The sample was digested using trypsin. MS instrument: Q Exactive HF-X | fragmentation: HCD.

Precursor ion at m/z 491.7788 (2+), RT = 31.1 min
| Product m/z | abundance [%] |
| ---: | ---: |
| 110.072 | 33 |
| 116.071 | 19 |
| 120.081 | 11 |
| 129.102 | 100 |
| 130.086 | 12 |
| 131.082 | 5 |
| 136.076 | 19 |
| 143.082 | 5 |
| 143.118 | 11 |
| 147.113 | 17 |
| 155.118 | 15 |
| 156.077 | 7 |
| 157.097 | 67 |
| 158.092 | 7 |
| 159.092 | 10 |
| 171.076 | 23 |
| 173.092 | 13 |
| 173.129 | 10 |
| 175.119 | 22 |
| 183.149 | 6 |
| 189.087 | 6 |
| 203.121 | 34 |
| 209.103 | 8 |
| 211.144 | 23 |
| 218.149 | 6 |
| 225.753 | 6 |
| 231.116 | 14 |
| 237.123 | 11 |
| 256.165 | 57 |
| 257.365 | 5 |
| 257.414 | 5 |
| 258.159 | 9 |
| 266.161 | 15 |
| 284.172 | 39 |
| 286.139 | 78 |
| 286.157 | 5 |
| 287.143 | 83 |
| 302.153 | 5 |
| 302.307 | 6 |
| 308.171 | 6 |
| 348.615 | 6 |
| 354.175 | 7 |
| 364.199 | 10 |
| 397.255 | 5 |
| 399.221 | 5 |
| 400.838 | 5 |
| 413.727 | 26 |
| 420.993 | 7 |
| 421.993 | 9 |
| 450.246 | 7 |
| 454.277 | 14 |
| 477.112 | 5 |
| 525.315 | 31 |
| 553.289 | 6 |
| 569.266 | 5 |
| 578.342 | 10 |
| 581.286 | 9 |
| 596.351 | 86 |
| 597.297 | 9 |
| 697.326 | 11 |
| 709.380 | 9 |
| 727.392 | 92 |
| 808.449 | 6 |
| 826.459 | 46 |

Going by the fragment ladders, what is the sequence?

Neutral precursor mass: 981.543 Da, from m/z 491.7788 at charge 2+.

Take water plus a proton (19.018) as the start and read the y series from the C-terminus:
y1 147.113: +128.095 = K
y2 284.172: +137.059 = H
y3 397.255: +113.083 = L/I
y4 454.277: +57.022 = G
y5 525.315: +71.038 = A
y6 596.351: +71.036 = A
y7 727.392: +131.041 = M
y8 826.459: +99.067 = V
Whole peptide (MH+) minus the last y ion: 156.09 = a gap that may be R, or G + V (this step gives no order)

Series: b; read from: N-terminus; start: a proton (1.007):
b(n) 157.097: +156.090 = a gap that may be R, or G + V (this step gives no order)
b(n) 256.165: +99.068 = V

The steps fix <156.090>VMAAGLHK, where a mass stands for residues that they leave open. L stands for leucine or isoleucine, which have the same mass.

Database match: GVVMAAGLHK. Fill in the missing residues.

156.090: GV, 156.090 by calculation
Its calculated mass is 981.543 Da, and the precursor gives 981.543.

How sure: 99%
Interpreted peaks:
  129.102 a2
  727.392 y7
  596.351 y6
  157.097 b2
  256.165 b3
  826.459 y8
  284.172 y2
  203.121 int VM-CO
  110.072 immonium H
  525.315 y5
  147.113 y1
  266.161 y2-H2O
  231.116 int VM
  454.277 y4
  130.086 y1-NH3
  364.199 y7^2
  308.171 int GLH
  397.255 y3
  302.153 int VMA
  143.082 int AA